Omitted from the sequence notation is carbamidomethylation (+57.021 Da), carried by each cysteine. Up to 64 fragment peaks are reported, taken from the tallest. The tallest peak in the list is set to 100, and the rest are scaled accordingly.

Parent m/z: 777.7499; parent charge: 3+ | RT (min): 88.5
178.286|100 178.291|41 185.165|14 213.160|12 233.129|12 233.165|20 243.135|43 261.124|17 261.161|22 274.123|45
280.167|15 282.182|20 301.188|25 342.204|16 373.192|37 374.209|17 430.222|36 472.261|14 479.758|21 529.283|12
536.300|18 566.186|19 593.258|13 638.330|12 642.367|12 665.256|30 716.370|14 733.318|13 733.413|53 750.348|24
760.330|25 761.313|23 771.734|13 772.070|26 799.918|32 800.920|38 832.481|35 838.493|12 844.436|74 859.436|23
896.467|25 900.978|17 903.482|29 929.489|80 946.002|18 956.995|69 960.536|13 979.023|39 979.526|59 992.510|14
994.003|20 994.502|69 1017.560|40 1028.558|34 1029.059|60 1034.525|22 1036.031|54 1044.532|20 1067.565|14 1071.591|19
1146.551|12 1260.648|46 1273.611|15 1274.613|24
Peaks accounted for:
733.413  y7
832.481  y8
960.536  y9
1017.560  y10
1260.648  y12
859.436  b7
1071.591  b9
472.261  y9-NH3++
979.023  y18-NH3++
1029.059  y19-H2O++
772.070  prec-NH3+++
979.526  y18-NH3++ M+1
Candidate: QQTILQM(ox)VIDQGQVSVTDLAK
Confidence: 0.90
Mods: oxidation on M7; Formula: C99H171N27O35S; Matched intensity: 23%; Bonds covered: 6 of 20; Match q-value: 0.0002; Measured neutral mass: 2330.228 Da

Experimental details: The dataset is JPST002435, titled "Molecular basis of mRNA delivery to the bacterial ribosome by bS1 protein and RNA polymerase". The sample was taken from Escherichia coli. Proteolysis was carried out with trypsin. The instrument was Orbitrap Fusion Lumos, and the fragmentation method was HCD.